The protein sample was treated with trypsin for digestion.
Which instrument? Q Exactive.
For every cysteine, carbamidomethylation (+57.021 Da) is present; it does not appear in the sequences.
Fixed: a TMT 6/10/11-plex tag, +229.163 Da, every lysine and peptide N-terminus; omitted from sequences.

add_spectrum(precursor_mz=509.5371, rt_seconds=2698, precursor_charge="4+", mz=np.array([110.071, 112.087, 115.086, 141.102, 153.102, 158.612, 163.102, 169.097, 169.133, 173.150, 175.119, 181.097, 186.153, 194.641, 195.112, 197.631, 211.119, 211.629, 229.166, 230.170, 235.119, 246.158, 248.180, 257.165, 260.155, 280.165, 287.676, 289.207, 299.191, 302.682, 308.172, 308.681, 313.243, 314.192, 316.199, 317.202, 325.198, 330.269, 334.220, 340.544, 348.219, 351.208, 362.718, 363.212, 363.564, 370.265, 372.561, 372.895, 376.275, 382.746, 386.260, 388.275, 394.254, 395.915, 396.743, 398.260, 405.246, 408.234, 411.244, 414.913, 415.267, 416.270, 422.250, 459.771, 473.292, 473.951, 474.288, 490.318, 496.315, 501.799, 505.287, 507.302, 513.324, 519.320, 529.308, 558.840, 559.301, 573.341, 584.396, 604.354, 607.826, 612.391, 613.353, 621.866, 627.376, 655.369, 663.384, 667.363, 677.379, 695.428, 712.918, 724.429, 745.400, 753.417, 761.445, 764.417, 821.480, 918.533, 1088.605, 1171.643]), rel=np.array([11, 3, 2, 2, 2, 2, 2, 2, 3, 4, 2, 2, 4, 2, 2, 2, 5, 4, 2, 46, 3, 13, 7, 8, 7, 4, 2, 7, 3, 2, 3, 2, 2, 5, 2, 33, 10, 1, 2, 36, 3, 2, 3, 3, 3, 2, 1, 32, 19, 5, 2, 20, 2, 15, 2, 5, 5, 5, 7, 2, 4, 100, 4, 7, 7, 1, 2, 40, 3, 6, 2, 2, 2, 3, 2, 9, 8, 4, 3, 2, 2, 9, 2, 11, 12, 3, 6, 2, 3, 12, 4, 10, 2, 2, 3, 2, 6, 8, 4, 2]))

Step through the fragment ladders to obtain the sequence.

In neutral form, the 4+ precursor at m/z 509.5371 has a mass of 2034.119 Da.

Reading from the C-terminal end, the y series starts at water plus a proton (19.018):
y1 376.275: +357.257 = K(+229.16)
y2 490.318: +114.043 = N
y3 627.376: +137.058 = H
y4 724.429: +97.053 = P
y5 821.480: +97.051 = P
y6 918.533: +97.053 = P
The whole peptide (MH+) lies 1116.59 above the last y ion, matching residues not identified by this step

The b ladder begins at 1.007 (a proton) and is read from the N-terminus:
b1 317.202: +316.195 = S with the terminal +229.16
b2 416.270: +99.068 = V
b3 513.324: +97.054 = P
b4 612.391: +99.067 = V

Between the cleavages of b 612.391 and y 918.533, by the precursor mass: 505.21 = residues not identified by this step

These steps get as far as SVPV[505.21]PPPHNK, leaving the gaps open.

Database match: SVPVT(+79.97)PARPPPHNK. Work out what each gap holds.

The gap of 505.21 is T(+79.97)PAR, calculated 505.205.
Total: 2034.118 Da calculated, 2034.119 Da from the precursor.

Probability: 0.99
Marked peaks:
110.071,imm. H
112.087,imm. R-NH3
141.102,int(PA-CO)
169.097,int(PA)
195.112,int(PP)
230.170,intact tag
235.119,int(PH)
289.207,a1
314.192,y3²⁺
317.202,b1
325.198,int(PAR)
362.718,y4²⁺
376.275,y1
388.275,a2
398.260,b2-H2O
411.244,y5²⁺
414.913,y9³⁺
416.270,b2
422.250,int(PARP)
459.771,y6²⁺
473.292,y2-NH3
490.318,y2
513.324,b3
529.308,y7-NH3²⁺
558.840,b9-H3PO4²⁺
559.301,b8²⁺
573.341,y8²⁺
584.396,a4
607.826,b9²⁺
612.391,b4
613.353,y9-NH3²⁺
621.866,y9²⁺
627.376,y3
663.384,y10-H3PO4²⁺
695.428,b5-H3PO4
712.918,y11-H3PO4²⁺
724.429,y4
761.445,y12-H3PO4²⁺
821.480,y5
918.533,y6